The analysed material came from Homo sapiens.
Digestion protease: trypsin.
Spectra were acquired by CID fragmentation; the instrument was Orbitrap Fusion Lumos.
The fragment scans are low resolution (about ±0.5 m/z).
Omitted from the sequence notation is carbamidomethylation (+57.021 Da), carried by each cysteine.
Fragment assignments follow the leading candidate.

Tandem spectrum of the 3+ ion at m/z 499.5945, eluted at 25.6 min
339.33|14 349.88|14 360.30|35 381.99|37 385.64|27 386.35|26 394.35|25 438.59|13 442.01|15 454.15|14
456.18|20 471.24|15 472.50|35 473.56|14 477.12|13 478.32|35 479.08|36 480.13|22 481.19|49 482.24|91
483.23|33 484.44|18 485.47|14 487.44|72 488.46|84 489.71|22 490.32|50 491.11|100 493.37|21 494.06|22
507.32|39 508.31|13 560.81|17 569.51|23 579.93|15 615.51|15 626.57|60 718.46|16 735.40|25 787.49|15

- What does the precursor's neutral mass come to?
  Computed: 1495.762 Da. Method: (m/z − 1.00728) × 3.

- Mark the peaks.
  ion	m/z
b3	339.33
y3	360.30
b6^2+	381.99
y7^2+	442.01
y4	507.32
y4 iso1	508.31
b9^2+	569.51
y9^2+	579.93
b5	615.51
b10^2+	626.57
y6	735.40

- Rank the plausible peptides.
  {"KPIYLM[Oxidation]NNFNAR": "almost certain, 99%"}

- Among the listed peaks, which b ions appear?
  b3, b5, b6, b9 and b10.